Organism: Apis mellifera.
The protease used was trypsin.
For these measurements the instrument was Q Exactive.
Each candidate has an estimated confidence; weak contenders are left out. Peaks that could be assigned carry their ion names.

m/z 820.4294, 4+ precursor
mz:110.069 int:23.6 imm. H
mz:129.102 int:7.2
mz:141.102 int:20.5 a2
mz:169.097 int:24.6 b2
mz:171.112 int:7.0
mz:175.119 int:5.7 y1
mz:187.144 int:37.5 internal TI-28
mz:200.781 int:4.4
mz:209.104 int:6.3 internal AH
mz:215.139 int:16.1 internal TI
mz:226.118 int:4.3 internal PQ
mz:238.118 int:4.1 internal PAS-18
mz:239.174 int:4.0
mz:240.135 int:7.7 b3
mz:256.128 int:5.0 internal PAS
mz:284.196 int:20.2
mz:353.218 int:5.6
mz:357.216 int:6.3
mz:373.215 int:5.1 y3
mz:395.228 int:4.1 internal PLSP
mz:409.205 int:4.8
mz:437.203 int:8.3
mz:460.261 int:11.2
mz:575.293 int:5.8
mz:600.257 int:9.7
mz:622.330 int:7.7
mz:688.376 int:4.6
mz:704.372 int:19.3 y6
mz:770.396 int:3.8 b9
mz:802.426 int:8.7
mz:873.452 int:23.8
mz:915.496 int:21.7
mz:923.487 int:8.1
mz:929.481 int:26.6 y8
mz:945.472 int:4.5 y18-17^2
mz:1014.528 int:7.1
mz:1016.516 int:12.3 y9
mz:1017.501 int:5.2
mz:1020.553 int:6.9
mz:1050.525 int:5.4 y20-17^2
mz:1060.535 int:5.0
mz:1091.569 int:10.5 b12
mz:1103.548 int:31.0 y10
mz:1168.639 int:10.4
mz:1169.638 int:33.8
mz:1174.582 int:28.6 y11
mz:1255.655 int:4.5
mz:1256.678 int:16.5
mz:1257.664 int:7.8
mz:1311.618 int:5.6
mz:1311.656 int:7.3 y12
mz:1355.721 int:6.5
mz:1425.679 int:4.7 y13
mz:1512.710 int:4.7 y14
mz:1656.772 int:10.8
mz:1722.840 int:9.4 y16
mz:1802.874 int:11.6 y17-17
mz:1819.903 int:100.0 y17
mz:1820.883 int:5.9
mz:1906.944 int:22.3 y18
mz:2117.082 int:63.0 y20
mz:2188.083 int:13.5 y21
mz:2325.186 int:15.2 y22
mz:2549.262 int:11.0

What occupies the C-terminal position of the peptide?
Arginine (R).

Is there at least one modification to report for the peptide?
No.

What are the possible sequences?
APASTISAALAHAPLSPPLSNHASSPQPFSPTR
Estimated confidence: 0.99

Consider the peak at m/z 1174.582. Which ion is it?
m/z 1174.582 is assigned as y11, that is, the last 11 residues (ASSPQPFSPTR), charge 1+.

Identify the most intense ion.
m/z 1819.903: y17, the last 17 residues (PPLSNHASSPQPFSPTR), charge 1+.